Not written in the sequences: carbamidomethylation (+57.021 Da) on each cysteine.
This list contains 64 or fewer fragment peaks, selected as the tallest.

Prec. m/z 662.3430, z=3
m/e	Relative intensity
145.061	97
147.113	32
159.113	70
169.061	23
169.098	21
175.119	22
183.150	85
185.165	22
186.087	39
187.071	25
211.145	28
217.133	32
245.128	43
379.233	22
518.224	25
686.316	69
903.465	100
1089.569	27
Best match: SGEPFPAPISVGYM(+15.99)YILK, probability 0.90
Modified residues: oxidation on M14
Share of listed intensity explained: 80%
Cleavages seen: 6 of 17
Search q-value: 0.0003
Order taken from the database: S1-G2, E3-F5, P6-A7, P8-I9, S10-V11, G12-L17
Labelled peaks: 145.061 -> b2+ | 147.113 -> y1+ | 169.061 -> internal GE-H2O | 169.098 -> internal PA | 183.150 -> internal PI-CO | 187.071 -> internal GE | 211.145 -> internal PI | 217.133 -> internal PF-CO | 245.128 -> internal PF | 379.233 -> internal PAPI | 518.224 -> b5+ | 686.316 -> b7+ | 903.465 -> y7+ | 1089.569 -> y9+

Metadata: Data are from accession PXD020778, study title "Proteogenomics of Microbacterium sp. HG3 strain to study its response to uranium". Derived from Microbacterium sp. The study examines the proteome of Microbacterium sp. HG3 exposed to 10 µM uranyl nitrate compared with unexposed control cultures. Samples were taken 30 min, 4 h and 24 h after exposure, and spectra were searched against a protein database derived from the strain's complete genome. Conditions of this sample: strain: HG3. The protease here was trypsin. Source instrument: Q Exactive HF.